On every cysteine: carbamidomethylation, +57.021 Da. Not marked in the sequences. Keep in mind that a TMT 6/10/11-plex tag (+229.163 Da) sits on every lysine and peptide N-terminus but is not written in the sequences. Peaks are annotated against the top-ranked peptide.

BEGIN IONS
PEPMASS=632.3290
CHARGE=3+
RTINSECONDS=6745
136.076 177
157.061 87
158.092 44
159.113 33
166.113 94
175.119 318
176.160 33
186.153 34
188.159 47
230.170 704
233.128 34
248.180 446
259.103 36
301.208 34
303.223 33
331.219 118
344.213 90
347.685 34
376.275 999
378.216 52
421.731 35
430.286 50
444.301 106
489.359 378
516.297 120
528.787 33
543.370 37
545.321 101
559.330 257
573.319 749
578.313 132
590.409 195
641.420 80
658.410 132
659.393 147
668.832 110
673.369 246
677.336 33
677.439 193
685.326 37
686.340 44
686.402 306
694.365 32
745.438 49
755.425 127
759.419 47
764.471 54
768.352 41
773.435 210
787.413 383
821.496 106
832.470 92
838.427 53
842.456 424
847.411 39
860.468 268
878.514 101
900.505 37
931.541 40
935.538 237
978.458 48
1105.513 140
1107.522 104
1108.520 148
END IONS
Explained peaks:
Imm-Y: 136.076
y1-NH3: 158.092
y2++: 166.113
y1: 175.119
tag ion: 230.170
a1: 303.223
b1: 331.219
y5++: 347.685
b2: 444.301
b3: 559.330
y11++: 668.832
b4: 673.369
y5-NH3: 677.336
y5: 694.365
a5: 759.419
b5: 787.413
b6: 900.505
y8-NH3: 978.458
Call: TLDNNLATEAYERR
Est. probability: 99%
Modified residues: only the fixed ones
Formula: C77[13C]4H132N23[15N]O28
Monoisotopic mass: 1893.9747 Da
Error: -5.0 ppm
Matched intensity: 29%
Protein's organism: Homo sapiens
Residues whose order the peaks leave open: A7-E9, A10-E12

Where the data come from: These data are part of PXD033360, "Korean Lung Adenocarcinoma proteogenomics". Source species: Homo sapiens. Recorded for this sample: material: lung tissue; clinical group: never-smoker lung adenocarcinoma without EGFR or ALK alteration; extract: tryptic peptides, high-pH reversed-phase fraction, global proteome; fraction: 3. The digestion used trypsin. Spectra were acquired by HCD fragmentation; the instrument was Q Exactive.